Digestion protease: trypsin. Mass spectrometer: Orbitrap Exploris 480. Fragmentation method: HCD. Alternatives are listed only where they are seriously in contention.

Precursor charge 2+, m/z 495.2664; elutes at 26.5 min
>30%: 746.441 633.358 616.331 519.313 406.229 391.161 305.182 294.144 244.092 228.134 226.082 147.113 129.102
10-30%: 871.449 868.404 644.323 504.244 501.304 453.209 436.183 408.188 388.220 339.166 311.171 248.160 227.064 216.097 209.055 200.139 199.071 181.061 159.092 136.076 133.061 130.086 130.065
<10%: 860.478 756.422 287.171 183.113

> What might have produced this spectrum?
ENLNLTGTK
Estimated probability: 0.99

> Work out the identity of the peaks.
{"129.102": "y1-H2O", "130.086": "y1-NH3", "147.113": "y1", "200.139": "internal-NL-CO", "216.097": "a2", "226.082": "b2-H2O", "227.064": "b2-NH3", "228.134": "internal-NL", "244.092": "b2", "248.160": "y2", "287.171": "y3-H2O", "305.182": "y3", "339.166": "b3-H2O", "388.220": "y4-H2O", "406.229": "y4", "453.209": "b4-H2O", "501.304": "y5-H2O", "519.313": "y5", "616.331": "y6-NH3", "633.358": "y6", "746.441": "y7", "860.478": "y8"}

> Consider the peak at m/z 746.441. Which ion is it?
Ion: y7. m/z: 746.441. Corresponds to the last 7 residues (LNLTGTK), charge 1+.

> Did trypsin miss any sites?
None were missed.

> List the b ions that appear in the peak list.
b2.